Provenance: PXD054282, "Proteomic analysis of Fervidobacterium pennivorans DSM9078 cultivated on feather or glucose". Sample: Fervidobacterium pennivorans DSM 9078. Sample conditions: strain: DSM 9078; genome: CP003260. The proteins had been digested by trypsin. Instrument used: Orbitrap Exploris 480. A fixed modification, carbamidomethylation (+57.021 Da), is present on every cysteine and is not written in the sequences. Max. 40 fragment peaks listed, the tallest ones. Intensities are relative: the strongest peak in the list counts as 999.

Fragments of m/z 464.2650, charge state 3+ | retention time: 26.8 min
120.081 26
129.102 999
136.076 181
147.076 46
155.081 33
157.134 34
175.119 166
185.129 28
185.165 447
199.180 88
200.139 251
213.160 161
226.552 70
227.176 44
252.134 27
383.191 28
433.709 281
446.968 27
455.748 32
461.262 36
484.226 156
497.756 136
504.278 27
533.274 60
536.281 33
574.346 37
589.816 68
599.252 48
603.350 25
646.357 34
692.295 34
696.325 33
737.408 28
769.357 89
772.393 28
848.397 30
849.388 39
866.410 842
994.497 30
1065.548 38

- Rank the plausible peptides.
    VLIAKPGLDGHDR (very strong, 99%)

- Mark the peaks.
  [(866.410, "y_8"), (185.165, "a_2"), (433.709, "y_8^2+"), (200.139, "int(AK)"), (175.119, "y_1"), (213.160, "b_2"), (484.226, "y_4"), (497.756, "y_9^2+"), (769.357, "y_7"), (199.180, "int(LI-CO)"), (589.816, "y_11^2+"), (533.274, "y_10^2+"), (599.252, "y_5"), (227.176, "int(LI)"), (849.388, "y_8-NH3"), (1065.548, "y_10"), (646.357, "y_12^2+"), (157.134, "int(IA-CO)"), (155.081, "int(PG)"), (848.397, "y_8-H2O"), (994.497, "y_9"), (383.191, "int(PGLD)"), (185.129, "int(IA)")]